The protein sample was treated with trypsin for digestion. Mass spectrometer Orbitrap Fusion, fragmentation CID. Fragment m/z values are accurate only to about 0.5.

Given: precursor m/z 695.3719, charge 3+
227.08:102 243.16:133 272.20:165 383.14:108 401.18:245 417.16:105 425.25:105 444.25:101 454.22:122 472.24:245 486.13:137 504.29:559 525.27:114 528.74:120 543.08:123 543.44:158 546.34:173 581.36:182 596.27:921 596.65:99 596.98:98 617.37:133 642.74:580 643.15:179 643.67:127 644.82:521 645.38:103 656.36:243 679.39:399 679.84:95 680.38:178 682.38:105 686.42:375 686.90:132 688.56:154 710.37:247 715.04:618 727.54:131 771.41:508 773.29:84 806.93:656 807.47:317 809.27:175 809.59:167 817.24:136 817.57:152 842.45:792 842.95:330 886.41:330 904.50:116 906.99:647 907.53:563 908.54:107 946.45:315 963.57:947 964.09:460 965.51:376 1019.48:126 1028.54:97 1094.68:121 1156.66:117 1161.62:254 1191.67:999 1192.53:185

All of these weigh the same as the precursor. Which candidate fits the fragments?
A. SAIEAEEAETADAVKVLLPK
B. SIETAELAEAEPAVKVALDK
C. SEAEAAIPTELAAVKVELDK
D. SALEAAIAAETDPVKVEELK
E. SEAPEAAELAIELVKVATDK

Answer: D (SALEAAIAAETDPVKVEELK). Number of matched b and y ions: 9 for A, 1 for B, 3 for C, 17 for D and 2 for E.

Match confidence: high, 99%
Fragment annotation: y18^2 963.57; y16^2 842.45; y15^2 806.93; y17^2 906.99; y13^2 715.04; y18^3 642.74; y14^2 771.41; y12^2 679.39; b4 401.18; b5 472.24; b7 656.36; b3 272.20; b6 543.44; y5 617.37; y2-NH3 243.16; b8 or y6-H2O 727.54; b5-H2O 454.22; b6-H2O 525.27; b4-H2O 383.14; a5 444.25; b11 1028.54